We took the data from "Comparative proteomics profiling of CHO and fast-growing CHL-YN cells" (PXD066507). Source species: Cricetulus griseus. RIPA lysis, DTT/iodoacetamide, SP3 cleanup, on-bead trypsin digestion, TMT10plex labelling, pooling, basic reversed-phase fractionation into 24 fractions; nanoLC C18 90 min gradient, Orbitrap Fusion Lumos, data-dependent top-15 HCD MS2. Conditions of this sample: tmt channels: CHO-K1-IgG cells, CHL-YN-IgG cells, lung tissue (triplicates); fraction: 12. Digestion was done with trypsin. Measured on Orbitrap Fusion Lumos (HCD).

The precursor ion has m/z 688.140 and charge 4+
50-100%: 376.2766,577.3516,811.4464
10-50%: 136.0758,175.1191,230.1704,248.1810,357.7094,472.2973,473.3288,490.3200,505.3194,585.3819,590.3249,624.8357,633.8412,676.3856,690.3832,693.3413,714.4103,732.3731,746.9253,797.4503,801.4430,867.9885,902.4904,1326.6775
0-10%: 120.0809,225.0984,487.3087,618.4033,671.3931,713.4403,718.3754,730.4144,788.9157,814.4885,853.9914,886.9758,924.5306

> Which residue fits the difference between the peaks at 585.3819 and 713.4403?
The gap is 128.0584, which matches glutamine (Q), residue mass 128.0586.

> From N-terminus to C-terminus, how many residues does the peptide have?
Its length is 19 residues.

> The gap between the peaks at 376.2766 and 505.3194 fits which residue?
With a residue mass of 129.0426, glutamate (E) matches the gap of 129.0428.

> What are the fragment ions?
y1 376.2766
y2 505.3194
y3 618.4033
b2 472.2973
b3 585.3819
b4 713.4403
b5 814.4885
b9 1326.6775
b10++ 732.3731
b11++ 788.9157
y2-H2O 487.3087
immonium Y 136.0758
whole tag 230.1704

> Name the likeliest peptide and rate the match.
(tmt)-EILQTYGYEHILTLNNLEK(tmt) (confidence 0.90)

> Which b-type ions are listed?
b2, b3, b4, b5, b9, b10 and b11.

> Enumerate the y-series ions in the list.
y1, y2 and y3.

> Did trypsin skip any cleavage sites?
No missed cleavages.

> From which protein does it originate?
Vacuolar protein sorting-associated protein 33A (Vps33a, A0A8C2MQU4), residues 432 to 450 (other genes whose proteins hold it: 1).